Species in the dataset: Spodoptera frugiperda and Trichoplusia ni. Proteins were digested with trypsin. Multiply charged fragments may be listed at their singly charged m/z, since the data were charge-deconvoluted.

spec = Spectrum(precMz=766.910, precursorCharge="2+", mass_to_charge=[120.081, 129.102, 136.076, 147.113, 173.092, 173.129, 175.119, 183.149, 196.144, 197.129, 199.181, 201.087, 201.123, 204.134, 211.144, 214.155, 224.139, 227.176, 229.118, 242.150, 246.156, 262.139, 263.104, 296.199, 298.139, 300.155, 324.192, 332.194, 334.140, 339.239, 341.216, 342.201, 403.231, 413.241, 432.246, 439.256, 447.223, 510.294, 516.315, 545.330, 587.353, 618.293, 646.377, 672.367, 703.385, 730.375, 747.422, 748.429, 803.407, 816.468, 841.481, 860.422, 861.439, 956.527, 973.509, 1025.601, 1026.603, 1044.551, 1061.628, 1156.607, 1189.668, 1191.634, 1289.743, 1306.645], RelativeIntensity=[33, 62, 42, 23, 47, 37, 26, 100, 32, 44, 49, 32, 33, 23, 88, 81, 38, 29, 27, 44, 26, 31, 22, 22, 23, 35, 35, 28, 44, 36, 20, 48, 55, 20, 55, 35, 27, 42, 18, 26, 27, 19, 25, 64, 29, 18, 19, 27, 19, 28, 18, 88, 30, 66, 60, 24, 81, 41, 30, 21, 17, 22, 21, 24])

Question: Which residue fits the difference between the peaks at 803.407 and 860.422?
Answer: The observed gap, 57.015, agrees with the residue mass of glycine (G), 57.021.

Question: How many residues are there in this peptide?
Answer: It contains 14 residues.

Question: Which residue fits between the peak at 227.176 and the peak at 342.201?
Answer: A difference of 115.025 is observed; it matches aspartate (D), residue mass 115.027.

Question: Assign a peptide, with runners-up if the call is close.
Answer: LLDFAIGMPSLEAR - almost certain, 99%

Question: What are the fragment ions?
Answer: imm. F at 120.081, y1 at 175.119, a2 at 199.181, b2 at 227.176, internal-AIG at 242.150, y2 at 246.156, b3-H2O at 324.192, internal-FAI at 332.194, internal-DFA at 334.140, b3 at 342.201, internal-LDFA at 447.223, y6 at 672.367, y7 at 803.407, y8 at 860.422, y9 at 973.509, y10 at 1044.551, y12 at 1306.645

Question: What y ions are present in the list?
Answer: y1, y2, y6, y7, y8, y9, y10 and y12.

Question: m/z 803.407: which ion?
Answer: m/z: 803.407 | Ion: y7 | Description: the last 7 residues (MPSLEAR), charge 1+

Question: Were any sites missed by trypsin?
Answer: None present.

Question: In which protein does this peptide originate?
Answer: Uncharacterized protein LOC118264379 (LOC118264379, A0A9R0E9D5, Spodoptera frugiperda), residues 188 to 201.